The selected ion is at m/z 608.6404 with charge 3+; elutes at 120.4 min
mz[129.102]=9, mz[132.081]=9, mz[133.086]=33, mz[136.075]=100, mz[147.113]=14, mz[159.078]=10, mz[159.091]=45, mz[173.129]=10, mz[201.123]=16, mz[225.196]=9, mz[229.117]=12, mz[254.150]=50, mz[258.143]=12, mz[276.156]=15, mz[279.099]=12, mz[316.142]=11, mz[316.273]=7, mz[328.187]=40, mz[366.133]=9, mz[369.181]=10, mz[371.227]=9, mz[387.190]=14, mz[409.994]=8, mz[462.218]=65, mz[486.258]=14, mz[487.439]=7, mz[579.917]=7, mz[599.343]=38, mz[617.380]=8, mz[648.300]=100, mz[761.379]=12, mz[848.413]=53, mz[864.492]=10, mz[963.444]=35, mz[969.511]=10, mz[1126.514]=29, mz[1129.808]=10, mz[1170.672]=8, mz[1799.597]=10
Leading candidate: ASLVDIVYDSLWGEEK (confident, 99%)
Protein match: Choline transport ATP-binding protein OpuBA (opuBA, Q45460)
Location: 360-375
Residues the ladder does not order: A1-S2, L3-V4, G13-E14
Labelled peaks: 129.102 is y1-H2O; 136.075 is immonium Y; 147.113 is y1; 159.078 is b2; 159.091 is immonium W; 173.129 is int(SL-CO); 201.123 is int(SL); 229.117 is int(DI); 254.150 is b3-H2O; 258.143 is y2-H2O; 276.156 is y2; 279.099 is int(YD); 316.142 is y5-NH3++; 328.187 is int(LVD); 366.133 is int(YDS); 371.227 is b4; 387.190 is y3-H2O; 462.218 is y4; 486.258 is b5; 599.343 is b6; 648.300 is y5; 761.379 is y6; 848.413 is y7; 963.444 is y8; 1126.514 is y9

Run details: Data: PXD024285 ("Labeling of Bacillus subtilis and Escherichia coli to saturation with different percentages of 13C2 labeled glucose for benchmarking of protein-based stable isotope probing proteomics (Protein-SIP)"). The study covers Escherichia coli and Bacillus subtilis subsp. subtilis 6051-HGW. The sample: strain: ATCC 6051; material: cells; medium: Bacillus minimal medium with glucose; treatment: glucose-2-13C labeling; dose: 0% 13C2 glucose (natural abundance). Proteolysis was carried out with trypsin. Run on Q Exactive Plus, fragmented with HCD.